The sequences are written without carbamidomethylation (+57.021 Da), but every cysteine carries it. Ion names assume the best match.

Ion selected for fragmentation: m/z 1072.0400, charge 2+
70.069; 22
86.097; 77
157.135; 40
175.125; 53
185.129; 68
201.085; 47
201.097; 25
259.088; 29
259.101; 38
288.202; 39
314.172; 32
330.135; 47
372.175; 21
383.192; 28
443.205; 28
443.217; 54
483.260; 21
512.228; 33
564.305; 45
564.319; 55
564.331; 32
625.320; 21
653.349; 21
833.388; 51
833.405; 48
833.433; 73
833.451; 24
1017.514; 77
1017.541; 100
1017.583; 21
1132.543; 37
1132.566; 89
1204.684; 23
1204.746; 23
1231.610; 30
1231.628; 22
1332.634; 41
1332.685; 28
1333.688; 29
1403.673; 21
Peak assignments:
y2+ +IR	288.202
y4+ +FE	564.319
y7+ +GPD	833.405
y9+ +AL	1017.541
y10+ +D	1132.566
y11+ +V	1231.628
y12+ +T	1332.685
b2+ +IA	185.129
b3+ +E	314.172
b4+ +E	443.217
b6-H2O+	625.320
a2+	157.135
EEL internal	372.175
LGPD internal	383.192
imm. L/I	86.097
y12+ 13C	1333.688
Match: IAEELSPATVDALGPDFEIR
Conf.: 0.99
Modified residues: none
Formula: C95H151N23O33
Calculated mass: 2142.0845 Da
Precursor error: -8.9 ppm
Matched intensity: 46%
Bond coverage: 10 of 19
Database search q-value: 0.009

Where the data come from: The sample material stems from Streptomyces globisporus. Experimental condition: material: mycelium; setting: rhizosphere isolate of wild medicinal plants; medium: ISP-4 broth; time: 3 days growth; extract: intracellular proteins, tryptic digest. Peptides were generated by digestion with trypsin. These spectra were measured on TripleTOF 5600.